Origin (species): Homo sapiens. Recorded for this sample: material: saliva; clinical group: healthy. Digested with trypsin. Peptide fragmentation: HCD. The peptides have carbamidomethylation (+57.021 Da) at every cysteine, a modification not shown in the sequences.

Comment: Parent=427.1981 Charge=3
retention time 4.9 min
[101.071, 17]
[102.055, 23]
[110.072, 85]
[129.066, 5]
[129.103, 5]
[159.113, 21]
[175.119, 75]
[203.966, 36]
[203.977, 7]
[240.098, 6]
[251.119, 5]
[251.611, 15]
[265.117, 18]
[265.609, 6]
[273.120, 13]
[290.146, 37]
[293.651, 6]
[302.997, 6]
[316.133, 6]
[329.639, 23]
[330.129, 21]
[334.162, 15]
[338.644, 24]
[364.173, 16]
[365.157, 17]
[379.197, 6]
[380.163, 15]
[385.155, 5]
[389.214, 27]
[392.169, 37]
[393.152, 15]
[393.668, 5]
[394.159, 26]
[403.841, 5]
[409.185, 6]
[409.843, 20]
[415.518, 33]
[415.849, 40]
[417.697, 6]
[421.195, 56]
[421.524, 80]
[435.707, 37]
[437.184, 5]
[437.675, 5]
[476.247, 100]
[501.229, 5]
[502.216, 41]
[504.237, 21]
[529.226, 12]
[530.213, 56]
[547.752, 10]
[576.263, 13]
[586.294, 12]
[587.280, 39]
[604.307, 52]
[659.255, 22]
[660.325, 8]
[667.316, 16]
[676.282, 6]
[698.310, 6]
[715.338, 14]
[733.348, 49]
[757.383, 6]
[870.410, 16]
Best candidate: QGSHHEQSVDR
Probability correct: 0.70
Also possible: QGSHHEQSVN[+0.9840]R, 0.20
Different peptides fit this precursor.
Ion assignments, taking the likeliest candidate: 101.071 a1, 102.055 immonium E, 110.072 immonium H, 175.119 y1, 265.117 b5-H2O++, 265.609 b5-NH3++, 273.120 b3, 290.146 y2, 293.651 y5-H2O++, 329.639 b6-H2O++, 330.129 b6-NH3++, 338.644 b6++, 389.214 y3, 392.169 b4-H2O, 393.152 b4-NH3, 393.668 b7-H2O++, 394.159 b7-NH3++, 421.195 prec-H2O+++, 421.524 prec-NH3+++, 435.707 y7++, 437.184 b8-H2O++, 437.675 b8-NH3++, 476.247 y4, 504.237 y8++, 529.226 b5-H2O, 530.213 b5-NH3, 547.752 y9++, 576.263 y10++, 586.294 y5-H2O, 587.280 y5-NH3, 604.307 y5, 659.255 b6-NH3, 676.282 b6, 715.338 y6-H2O, 733.348 y6, 870.410 y7